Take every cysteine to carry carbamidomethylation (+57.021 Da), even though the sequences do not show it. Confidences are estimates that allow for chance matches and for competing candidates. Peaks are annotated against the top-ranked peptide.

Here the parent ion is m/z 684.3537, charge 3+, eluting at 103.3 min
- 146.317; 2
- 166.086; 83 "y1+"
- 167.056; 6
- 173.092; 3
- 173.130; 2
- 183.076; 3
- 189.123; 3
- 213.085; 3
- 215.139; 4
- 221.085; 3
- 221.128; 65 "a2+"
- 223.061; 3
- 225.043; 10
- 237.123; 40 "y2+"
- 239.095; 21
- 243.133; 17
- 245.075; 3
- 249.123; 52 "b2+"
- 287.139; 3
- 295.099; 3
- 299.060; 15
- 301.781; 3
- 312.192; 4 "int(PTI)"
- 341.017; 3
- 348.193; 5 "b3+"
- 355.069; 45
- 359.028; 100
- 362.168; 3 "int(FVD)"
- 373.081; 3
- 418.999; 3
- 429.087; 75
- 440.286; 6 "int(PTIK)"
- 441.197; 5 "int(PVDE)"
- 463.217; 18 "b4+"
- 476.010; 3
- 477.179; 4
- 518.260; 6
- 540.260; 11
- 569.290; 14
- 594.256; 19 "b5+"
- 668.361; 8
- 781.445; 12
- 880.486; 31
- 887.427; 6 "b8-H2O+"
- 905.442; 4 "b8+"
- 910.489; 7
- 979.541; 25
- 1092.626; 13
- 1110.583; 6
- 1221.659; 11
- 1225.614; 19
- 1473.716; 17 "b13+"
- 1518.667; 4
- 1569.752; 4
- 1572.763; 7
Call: TFVDMPTIKPVDEVLEAF
Conf.: 0.90
PTMs: none
Elemental formula: C95H147N19O29S
Error: +2.9 ppm
Intensity explained: 39%
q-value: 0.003
Species: Sordaria macrospora
Precursor neutral mass: 2050.039 Da
Termini: one end was not made by the enzyme

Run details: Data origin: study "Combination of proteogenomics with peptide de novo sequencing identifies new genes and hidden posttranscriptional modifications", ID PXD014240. Organism(s): Sordaria macrospora. Experimental condition: strain: R19027 (wild type); genotype: wild type; genome: PRJNA391581; material: mycelium; time: 7 days; medium: BMM liquid medium; method: trypsin digestion, pH 8. Enzyme: trypsin.